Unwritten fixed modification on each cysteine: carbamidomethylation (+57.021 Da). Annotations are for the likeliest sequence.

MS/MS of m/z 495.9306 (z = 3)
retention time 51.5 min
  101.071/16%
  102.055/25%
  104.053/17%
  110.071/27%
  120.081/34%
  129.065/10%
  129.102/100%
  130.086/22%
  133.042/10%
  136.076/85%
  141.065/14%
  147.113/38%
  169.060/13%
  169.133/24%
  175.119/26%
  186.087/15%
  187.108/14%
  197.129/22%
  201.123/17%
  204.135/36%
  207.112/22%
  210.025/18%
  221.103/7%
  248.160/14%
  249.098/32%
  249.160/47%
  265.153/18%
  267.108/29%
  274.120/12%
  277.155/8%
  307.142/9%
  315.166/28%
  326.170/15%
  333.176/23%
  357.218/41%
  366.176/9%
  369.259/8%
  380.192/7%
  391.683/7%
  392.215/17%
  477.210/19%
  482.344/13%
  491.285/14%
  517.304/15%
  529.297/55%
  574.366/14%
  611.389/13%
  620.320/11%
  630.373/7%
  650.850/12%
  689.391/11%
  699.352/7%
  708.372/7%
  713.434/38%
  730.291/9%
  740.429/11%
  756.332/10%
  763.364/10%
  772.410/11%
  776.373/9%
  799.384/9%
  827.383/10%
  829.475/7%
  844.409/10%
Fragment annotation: y1 = 147.113, y2 = 204.135, y3 = 333.176, y5 = 529.297, y5^2 = 265.153, y11^2 = 650.850, b2 = 186.087, b7 = 844.409, y1-H2O = 129.102, y1-NH3 = 130.086, y2-NH3 = 187.108, y3-H2O = 315.166, b2-NH3 = 169.060, b7-NH3 = 827.383, int PVE = 326.170, Imm-Q = 101.071, Imm-E = 102.055, Imm-Y = 136.076
Peptide candidates: {"ANNQRPYLPVEGK": "99%"}
Elemental formula: C65H104N20O20
Calculated monoisotopic mass: 1484.7736 Da
Backbone bonds with an ion: 6 of 12
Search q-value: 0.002
Source protein: Uncharacterized protein (DPMN_099625, A0A9D4LFZ0)
Residues: 11-23
Measured neutral mass: 1484.770 Da
Residues whose order the peaks leave open: A1-N2, N3-Y7, P9-V10

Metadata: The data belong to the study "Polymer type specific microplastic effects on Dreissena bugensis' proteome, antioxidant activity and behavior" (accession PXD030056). Sample organism: Dreissena rostriformis bugensis. Conditions of this sample: material: digestive gland. The proteins had been digested by trypsin. Instrument: Q Exactive HF-X.